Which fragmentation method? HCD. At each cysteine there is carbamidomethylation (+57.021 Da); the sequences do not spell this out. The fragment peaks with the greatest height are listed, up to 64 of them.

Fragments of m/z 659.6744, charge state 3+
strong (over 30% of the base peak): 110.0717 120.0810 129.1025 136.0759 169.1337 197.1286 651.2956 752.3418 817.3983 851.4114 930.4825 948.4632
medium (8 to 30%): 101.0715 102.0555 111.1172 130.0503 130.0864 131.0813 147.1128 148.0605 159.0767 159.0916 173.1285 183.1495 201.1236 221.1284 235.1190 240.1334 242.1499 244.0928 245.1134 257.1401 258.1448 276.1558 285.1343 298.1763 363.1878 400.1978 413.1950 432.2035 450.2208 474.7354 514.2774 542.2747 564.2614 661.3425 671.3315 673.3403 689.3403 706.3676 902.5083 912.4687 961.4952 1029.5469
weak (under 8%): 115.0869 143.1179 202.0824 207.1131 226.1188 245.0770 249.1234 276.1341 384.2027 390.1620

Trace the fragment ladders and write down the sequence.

A precursor at m/z 659.6744 with charge 3+ means a neutral mass of 1976.001 Da.

For the y series, read from the C-terminus and start from water plus a proton (19.018):
y1 147.1128: +128.0950 = K
y2 276.1558: +129.0430 = E
y3 363.1878: +87.0320 = S
y4 450.2208: +87.0330 = S
y5 564.2614: +114.0406 = N
y6 651.2956: +87.0342 = S
y7 752.3418: +101.0462 = T
y8 851.4114: +99.0696 = V
y9 948.4632: +97.0518 = P
Step from the last y ion to MH+: 1028.55 = an unread stretch

b ladder, read from the N-terminal end, beginning with a proton (1.007):
b2 159.0767: +158.0694 = possibly A + S, or G + T (order not shown)
b3 258.1448: +99.0681 = V
b5 542.2747: +284.1299 = possibly F + H (order not shown)
b6 689.3403: +147.0656 = F
b7 817.3983: +128.0580 = Q
b8 930.4825: +113.0842 = L/I
b9 1029.5469: +99.0644 = V

Together the steps give <158.0694>V<284.1299>FQLVPVTSNSSEK, with each open stretch written as its mass. I and L are not distinguished.

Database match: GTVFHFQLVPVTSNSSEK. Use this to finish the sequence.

The gap of 158.0694 is GT, calculated 158.069.
The gap of 284.1299 is FH, calculated 284.127.
Peptide mass: 1976.000 Da (calculated).

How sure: 0.99
Fragment matches:
| m/z | ion |
|---|---|
| 147.1128 | y1 |
| 276.1558 | y2 |
| 363.1878 | y3 |
| 450.2208 | y4 |
| 564.2614 | y5 |
| 651.2956 | y6 |
| 752.3418 | y7 |
| 851.4114 | y8 |
| 948.4632 | y9 |
| 474.7354 | y9²⁺ |
| 159.0767 | b2 |
| 258.1448 | b3 |
| 542.2747 | b5 |
| 689.3403 | b6 |
| 817.3983 | b7 |
| 930.4825 | b8 |
| 1029.5469 | b9 |
| 129.1025 | y1-H2O |
| 130.0864 | y1-NH3 |
| 240.1334 | b3-H2O |
| 671.3315 | b6-H2O |
| 400.1978 | b7-H2O²⁺ |
| 912.4687 | b8-H2O |
| 131.0813 | a2 |
| 514.2774 | a5 |
| 661.3425 | a6 |
| 169.1337 | VP-CO internal |
| 173.1285 | TV-CO internal |
| 197.1286 | VP internal |
| 201.1236 | TV internal |
| 202.0824 | SN internal |
| 242.1499 | QL internal |
| 257.1401 | FH-CO internal |
| 276.1341 | FQ internal |
| 285.1343 | FH internal |
| 298.1763 | PVT internal |
| 384.2027 | VFH internal |
| 390.1620 | TSNS internal |
| 413.1950 | HFQ internal |
| 432.2035 | FHF internal |
| 101.0715 | imm Q |
| 102.0555 | imm E |
| 110.0717 | imm H |
| 120.0810 | imm F |